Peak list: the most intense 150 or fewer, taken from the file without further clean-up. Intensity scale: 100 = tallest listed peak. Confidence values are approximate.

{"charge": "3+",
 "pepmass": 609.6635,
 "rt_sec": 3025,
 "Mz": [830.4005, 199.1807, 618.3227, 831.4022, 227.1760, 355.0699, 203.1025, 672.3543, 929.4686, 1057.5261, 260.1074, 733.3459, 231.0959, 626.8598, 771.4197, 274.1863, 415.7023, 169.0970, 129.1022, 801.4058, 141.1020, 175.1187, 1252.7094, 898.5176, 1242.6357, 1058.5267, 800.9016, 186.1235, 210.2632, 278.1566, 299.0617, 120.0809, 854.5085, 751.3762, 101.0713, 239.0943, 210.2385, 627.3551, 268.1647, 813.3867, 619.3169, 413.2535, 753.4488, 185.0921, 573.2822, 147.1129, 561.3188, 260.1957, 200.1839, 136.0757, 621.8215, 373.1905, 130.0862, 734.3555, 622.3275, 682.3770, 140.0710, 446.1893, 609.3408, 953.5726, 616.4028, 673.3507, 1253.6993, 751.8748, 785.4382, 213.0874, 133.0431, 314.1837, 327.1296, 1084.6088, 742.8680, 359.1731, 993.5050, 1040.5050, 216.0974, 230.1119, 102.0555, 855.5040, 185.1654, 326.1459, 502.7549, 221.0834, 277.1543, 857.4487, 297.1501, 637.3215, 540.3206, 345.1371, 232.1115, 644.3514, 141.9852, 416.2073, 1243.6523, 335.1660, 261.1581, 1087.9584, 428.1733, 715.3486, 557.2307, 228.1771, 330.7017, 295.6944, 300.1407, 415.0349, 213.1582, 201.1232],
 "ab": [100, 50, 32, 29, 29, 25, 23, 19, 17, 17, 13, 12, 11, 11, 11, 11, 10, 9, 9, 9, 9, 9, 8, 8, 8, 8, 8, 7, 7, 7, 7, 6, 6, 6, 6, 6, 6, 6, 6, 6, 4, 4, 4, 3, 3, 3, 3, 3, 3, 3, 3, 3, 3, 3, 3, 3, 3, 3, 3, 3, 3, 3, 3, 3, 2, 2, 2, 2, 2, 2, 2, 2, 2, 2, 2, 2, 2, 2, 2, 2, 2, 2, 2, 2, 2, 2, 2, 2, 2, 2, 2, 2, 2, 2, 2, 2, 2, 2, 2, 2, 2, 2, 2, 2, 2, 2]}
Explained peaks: y1 +R 175.1187, y2 +V 274.1863, y5 +TNE 618.3227, y6 +D 733.3459, y7 +P 830.4005, y7^2 415.7023, y8 +V 929.4686, y9 +Q 1057.5261, y10 +K(cam) 1242.6357, y10^2 621.8215, y12^2 +C(cam)V 751.3762, y13^2 +V 800.9016, y14^2 +L 857.4487, b2 +IL 227.1760, b7 898.5176, y9-17 1040.5050, y12-17^2 742.8680, a2 199.1807, int PD-28 185.0921, int LV-28 185.1654, int PD 213.0874, int LV 213.1582, int TN 216.0974, int VC(cam)-28 232.1115, int VC(cam) 260.1074, int K(cam)Q 314.1837, int TNE-18 327.1296, int TNE 345.1371, int VC(cam)V 359.1731, int LVC(cam) 373.1905, int PDTN 428.1733, int C(cam)VK(cam)Q 573.2822, Q immonium 101.0713, E immonium 102.0555, C(cam) immonium 133.0431, a2+i 200.1839, b2+i 228.1771, y7^2+i 416.2073, y10^2+i 622.3275, y6+i 734.3555, y12^2+i 751.8748, y13^2+i 801.4058, y7+i 831.4022, y9+i 1058.5267
First choice: ILVC(cam)VK(cam)QVPDTNEVR, good, 90%
Modifications: carbamidomethylation on C4 and carbamidomethylation on K6; Formula: C78H135N23O25S; Precursor error: -1.8 ppm; Intensity explained: 59%; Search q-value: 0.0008; Source protein: Electron transfer flavoprotein small subunit (etfB1, Q188I4); Protein's organism: Clostridioides difficile; Measured neutral mass: 1825.969 Da; Stretches of unproven order: C4-V5, T11-E13

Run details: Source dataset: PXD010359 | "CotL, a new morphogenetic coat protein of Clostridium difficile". Sample organism: Clostridioides difficile 630. Sample conditions: strain: 630; material: spores; extract: total spore proteins, urea 8 M. Proteolysis was carried out with trypsin. Peptides were fragmented with HCD and the spectra were recorded on Q Exactive HF.